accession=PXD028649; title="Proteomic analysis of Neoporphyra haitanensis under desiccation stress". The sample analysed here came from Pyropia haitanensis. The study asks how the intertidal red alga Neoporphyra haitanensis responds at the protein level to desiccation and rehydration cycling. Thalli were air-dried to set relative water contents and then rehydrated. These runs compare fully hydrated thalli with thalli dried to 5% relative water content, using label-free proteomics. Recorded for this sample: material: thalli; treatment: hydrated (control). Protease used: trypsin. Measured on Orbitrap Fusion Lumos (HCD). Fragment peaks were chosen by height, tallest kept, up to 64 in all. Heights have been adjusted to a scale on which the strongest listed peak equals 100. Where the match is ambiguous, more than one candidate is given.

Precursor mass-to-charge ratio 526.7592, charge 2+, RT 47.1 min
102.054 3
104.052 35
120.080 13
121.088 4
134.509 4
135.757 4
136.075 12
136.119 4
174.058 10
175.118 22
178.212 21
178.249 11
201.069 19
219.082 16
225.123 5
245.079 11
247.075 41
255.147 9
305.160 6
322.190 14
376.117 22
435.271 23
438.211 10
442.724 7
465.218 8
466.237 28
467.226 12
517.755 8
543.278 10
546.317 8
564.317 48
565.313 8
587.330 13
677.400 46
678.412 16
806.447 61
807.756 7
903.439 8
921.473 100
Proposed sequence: MDELELFR [99%]
Molecular formula: C46H73N11O15S | Calculated monoisotopic mass: 1051.5008 Da | Precursor mass error: +2.9 ppm | Matched intensity: 66% | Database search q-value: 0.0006 | Protein: Uncharacterized protein (I4F81_004999, A0ACC3BWU2)
Fragment assignments: immonium E 102.054, immonium M 104.052, immonium F 120.080, y1 175.118, a2 219.082, int(DE) 245.079, b2 247.075, y2-17 305.160, y2 322.190, b3 376.117, y3 435.271, prec-18^2 517.755, y4 564.317, y5 677.400, y6 806.447, y7 921.473